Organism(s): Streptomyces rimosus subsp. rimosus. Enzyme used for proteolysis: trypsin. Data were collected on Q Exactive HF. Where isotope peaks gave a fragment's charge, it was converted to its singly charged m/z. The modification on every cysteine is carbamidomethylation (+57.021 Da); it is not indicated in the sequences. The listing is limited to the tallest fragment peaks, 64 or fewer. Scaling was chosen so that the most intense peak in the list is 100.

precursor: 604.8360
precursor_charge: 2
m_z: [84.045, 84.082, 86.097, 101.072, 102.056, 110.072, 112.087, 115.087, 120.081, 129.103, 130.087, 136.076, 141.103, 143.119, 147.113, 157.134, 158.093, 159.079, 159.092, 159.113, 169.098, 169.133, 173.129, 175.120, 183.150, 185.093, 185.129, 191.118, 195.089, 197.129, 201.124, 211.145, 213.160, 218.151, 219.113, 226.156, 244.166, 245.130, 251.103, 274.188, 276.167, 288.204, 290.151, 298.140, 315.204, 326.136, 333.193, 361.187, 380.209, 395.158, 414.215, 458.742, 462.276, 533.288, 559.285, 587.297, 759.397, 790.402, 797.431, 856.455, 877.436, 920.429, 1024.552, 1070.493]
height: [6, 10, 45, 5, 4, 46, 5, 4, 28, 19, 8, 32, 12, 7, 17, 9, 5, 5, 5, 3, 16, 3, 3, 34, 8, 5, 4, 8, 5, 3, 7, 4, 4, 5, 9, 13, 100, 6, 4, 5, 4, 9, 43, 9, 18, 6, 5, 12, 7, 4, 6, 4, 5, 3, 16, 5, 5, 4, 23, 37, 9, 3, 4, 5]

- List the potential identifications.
  ALPAPSLPTADR 99%

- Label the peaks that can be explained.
  86.10 [L/I immonium]; 112.09 [R-NH3 immonium]; 157.13 [a2]; 158.09 [y1-NH3]; 175.12 [y1]; 185.13 [b2]; 290.15 [y2]; 361.19 [y3]; 380.21 [y7^2]; 559.29 [y5]; 759.40 [y7]; 856.46 [y8]; 1024.55 [y10]

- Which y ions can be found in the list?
  y1, y2, y3, y5, y7, y8 and y10.